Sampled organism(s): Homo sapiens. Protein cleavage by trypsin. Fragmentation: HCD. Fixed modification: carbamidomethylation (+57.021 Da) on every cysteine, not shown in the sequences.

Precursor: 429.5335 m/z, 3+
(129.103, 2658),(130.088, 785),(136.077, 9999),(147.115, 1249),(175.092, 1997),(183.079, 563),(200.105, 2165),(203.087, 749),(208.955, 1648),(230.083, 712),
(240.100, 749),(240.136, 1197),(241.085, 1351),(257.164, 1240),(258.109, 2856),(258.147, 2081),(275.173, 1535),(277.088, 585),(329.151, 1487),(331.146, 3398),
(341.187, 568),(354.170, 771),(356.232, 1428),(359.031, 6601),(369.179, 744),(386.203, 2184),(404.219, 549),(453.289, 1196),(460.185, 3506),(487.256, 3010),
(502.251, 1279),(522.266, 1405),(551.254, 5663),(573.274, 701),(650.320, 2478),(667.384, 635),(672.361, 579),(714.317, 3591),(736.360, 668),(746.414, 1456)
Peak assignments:
147.12 y1 +K
275.17 y2 +Q
404.22 y3 +E
551.25 y4 +M(ox)
714.32 y5 +Y
203.09 b2 +MA
331.15 b3 +Q
460.19 b4 +E
573.27 b5 +L
129.10 y1-H2O
130.09 y1-NH3
257.16 y2-H2O
258.15 y2-NH3
386.20 y3-H2O
487.26 y4-CH4SO
650.32 y5-CH4SO
175.09 a2
200.11 int AQ
240.10 int QE-H2O
258.11 int QE
277.09 int M(ox)E
329.15 int AQE
136.08 Y immonium
Candidate: MAQELYM(ox)EQK 0.99
PTMs: oxidation on M7; Elemental formula: C54H87N13O19S2; Calculated mass: 1285.5683 Da; Mass error: +8.1 ppm; Explained intensity: 71%; Bond coverage: 8 of 9; Species: Homo sapiens; Measured neutral mass: 1285.579 Da; Stretches of unproven order: M1-A2